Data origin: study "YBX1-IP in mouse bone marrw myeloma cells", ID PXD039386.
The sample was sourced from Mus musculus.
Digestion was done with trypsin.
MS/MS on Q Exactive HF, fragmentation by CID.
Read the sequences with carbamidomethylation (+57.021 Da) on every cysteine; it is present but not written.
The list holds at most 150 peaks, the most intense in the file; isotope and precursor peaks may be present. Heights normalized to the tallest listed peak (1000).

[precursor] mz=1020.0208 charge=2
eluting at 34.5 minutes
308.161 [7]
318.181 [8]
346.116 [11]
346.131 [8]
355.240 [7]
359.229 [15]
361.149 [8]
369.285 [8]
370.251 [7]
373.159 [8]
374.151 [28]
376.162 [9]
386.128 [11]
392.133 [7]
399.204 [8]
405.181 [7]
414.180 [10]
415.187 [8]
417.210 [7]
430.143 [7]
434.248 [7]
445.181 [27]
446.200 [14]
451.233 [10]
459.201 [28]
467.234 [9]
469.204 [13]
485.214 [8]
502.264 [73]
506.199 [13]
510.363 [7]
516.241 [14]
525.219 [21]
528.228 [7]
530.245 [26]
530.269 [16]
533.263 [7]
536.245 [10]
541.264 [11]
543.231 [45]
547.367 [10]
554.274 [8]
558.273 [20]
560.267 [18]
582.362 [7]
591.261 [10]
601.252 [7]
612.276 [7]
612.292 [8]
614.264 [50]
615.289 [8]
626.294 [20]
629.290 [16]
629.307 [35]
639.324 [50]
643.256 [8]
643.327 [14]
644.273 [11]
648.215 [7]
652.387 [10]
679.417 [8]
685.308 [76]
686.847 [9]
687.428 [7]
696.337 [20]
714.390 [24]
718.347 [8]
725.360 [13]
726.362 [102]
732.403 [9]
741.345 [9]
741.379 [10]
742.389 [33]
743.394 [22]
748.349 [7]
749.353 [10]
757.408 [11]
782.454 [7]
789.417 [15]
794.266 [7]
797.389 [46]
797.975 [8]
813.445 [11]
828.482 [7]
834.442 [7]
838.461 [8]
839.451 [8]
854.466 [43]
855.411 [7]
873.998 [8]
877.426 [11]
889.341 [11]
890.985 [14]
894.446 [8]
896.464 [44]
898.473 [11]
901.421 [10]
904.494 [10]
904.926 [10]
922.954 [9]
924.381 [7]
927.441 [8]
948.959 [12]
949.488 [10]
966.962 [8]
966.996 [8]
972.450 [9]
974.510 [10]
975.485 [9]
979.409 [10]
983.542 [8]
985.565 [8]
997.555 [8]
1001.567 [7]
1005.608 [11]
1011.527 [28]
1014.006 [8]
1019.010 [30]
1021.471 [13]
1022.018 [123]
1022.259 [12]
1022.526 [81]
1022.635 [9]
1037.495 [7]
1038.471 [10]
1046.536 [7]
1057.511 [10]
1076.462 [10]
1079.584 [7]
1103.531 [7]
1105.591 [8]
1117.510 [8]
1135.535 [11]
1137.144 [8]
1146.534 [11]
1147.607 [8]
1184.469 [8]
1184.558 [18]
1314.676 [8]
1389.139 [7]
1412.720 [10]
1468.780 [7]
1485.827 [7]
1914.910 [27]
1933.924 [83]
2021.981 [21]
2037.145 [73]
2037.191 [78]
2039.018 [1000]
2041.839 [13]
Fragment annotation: 374.15 is b3, 445.18 is b4, 502.26 is y4, 558.27 is b5, 612.28 is b6-NH3, 629.31 is b6, 639.32 is y5, 725.36 is b7-NH3, 726.36 is y6, 741.38 is y13²⁺, 742.39 is b7, 743.39 is b7+i, 789.42 is y14-NH3²⁺, 797.39 is y7, 838.46 is b8-NH3, 896.46 is y8, 983.54 is b9, 1038.47 is y9-H2O, 1184.56 is y10, 2039.02 is prec
Ranking: {"VCNALALLQCVASHPETR": "very high"}
Modified residues: only the fixed ones
Chemical formula: C85H143N27O27S2
Precursor mass error: +8.9 ppm
Matched intensity: 45%
Backbone bonds with an ion: 12 of 17
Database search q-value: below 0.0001
Protein match: CCR4-NOT transcription complex subunit 9 (Cnot9, Q9JKY0)
Organism: Mus musculus
Order not shown by the fragments: V1-N3, P15-R18